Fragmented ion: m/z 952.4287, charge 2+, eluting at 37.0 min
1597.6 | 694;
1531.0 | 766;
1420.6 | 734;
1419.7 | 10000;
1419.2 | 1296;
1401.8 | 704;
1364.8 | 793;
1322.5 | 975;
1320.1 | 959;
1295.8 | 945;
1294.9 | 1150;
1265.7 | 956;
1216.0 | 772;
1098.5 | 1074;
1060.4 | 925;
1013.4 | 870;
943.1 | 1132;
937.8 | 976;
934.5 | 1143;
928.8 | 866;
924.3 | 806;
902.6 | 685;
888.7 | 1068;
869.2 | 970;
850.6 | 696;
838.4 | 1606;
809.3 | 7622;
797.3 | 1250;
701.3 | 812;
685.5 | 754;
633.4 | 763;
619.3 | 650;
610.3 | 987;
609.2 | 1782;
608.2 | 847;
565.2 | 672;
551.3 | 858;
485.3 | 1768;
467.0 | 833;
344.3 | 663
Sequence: VEGAQPGHDYQLSGSAC[Carbamidomethyl]K (99%)
Formula: C79H122N24O29S
Matched intensity: 44%
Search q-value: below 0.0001
Stretches of unproven order: V1-E2, G3-Q5, H8-D9, Q11-L12, S13-A16, C17-K18
Peak assignments:
| m/z | ion |
|---|---|
| 485.3 | b5+ |
| 565.2 | b6-NH3+ |
| 609.2 | y6+ |
| 633.4 | y11++ |
| 701.3 | y13-H2O++ |
| 838.4 | y16++ |
| 850.6 | y8+ |
| 1013.4 | y9+ |
| 1265.7 | y11+ |
| 1322.5 | y12+ |
| 1364.8 | b13-H2O+ |
| 1401.8 | y13-H2O+ |
| 1419.7 | y13+ |
| 1420.6 | y13+ iso1 |
| 1597.6 | b16+ |

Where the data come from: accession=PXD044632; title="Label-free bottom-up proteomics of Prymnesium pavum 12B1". Taxon: Prymnesium parvum. Experimental condition: strain: 12B1; material: lyophilized cell pellet; extract: tryptic peptides (urea/SDS lysate). For digestion, trypsin was used. The measurements used Orbitrap Fusion as the mass spectrometer and CID for fragmentation. The fragment scans are low resolution (about ±0.5 m/z).